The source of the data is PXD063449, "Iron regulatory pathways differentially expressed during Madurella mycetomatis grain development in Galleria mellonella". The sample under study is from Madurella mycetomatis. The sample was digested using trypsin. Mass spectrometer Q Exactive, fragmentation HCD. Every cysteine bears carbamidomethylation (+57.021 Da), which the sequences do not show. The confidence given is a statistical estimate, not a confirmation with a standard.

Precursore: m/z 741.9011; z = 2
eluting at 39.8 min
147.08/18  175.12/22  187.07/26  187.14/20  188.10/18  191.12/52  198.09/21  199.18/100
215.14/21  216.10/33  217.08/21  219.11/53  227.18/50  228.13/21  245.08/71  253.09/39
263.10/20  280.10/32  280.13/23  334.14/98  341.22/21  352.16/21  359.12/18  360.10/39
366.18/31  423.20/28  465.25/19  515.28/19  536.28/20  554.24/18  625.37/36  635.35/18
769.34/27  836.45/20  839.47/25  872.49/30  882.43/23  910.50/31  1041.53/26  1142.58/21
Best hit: LINTMAVDHLVEK (very strong, 99%)
Elemental formula: C65H111N17O20S | Precursor mass error: -2.4 ppm | Taxon: Madurella mycetomatis | Precursor neutral mass: 1481.788 Da | Residues whose order the peaks leave open: V7-D8, H9-K13
Ions assigned: 625.37 (y5), 839.47 (y7 +VD), 910.50 (y8 +A), 1041.53 (y9 +M), 1142.58 (y10 +T), 227.18 (b2 +LI), 341.22 (b3 +N), 199.18 (a2), 352.16 (internal-VDH), 366.18 (internal-DHL), 423.20 (internal-AVDH), 465.25 (internal-VDHL)